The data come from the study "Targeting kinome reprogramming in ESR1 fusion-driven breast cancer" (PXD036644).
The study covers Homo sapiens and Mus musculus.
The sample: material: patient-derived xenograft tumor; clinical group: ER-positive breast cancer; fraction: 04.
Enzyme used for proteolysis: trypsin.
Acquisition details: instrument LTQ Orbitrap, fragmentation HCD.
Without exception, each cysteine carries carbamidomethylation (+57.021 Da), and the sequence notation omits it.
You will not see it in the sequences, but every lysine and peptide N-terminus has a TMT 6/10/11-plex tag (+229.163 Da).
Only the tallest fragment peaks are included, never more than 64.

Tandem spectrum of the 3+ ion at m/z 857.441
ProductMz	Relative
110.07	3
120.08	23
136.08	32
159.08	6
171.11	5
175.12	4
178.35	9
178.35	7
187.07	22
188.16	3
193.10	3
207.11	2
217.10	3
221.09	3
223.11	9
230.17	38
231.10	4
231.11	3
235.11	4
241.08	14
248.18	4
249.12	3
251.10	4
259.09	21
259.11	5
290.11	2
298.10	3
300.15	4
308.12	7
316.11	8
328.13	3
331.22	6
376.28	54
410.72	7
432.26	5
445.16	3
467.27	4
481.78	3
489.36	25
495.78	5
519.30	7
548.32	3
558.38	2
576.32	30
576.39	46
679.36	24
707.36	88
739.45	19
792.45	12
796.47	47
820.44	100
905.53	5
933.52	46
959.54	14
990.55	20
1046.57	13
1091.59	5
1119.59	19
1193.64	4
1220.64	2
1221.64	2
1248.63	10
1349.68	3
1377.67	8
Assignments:
ion	m/z
immonium F	120.08
immonium Y	136.08
int. GE-CO	159.08
int. LG	171.11
int. GE	187.07
int. YG-CO	193.10
int. FS-CO	207.11
int. FS-H2O	217.10
int. YG	221.09
int. SY-CO	223.11
cleaved tag	230.17
int. EE-CO	231.10
int. FS	235.11
int. EE-H2O	241.08
int. SY	251.10
int. EE	259.09
int. SYG-H2O	290.11
int. GEE-H2O	298.10
int. LGE	300.15
int. SYG	308.12
int. GEE	316.11
b1	331.22
y1	376.28
b2	432.26
int. GEEE	445.16
y2	489.36
b3	519.30
a4	548.32
y3-H2O	558.38
b4	576.32
y3	576.39
a5	679.36
b5	707.36
y4	739.45
a6	792.45
y5	796.47
b6	820.44
a7	905.53
b7	933.52
y6	959.54
b8	990.55
y7	1046.57
a9	1091.59
b9	1119.59
y8	1193.64
a10	1220.64
a10+i	1221.64
b10	1248.63
a11	1349.68
b11	1377.67
Putative peptide: TTSGMLLGEEEFSYGYSLK, 99%
Calculated monoisotopic mass: 2569.3028 Da | Intensity explained: 93% | Bond coverage: 18 of 18 | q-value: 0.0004 | Residues whose order the peaks leave open: none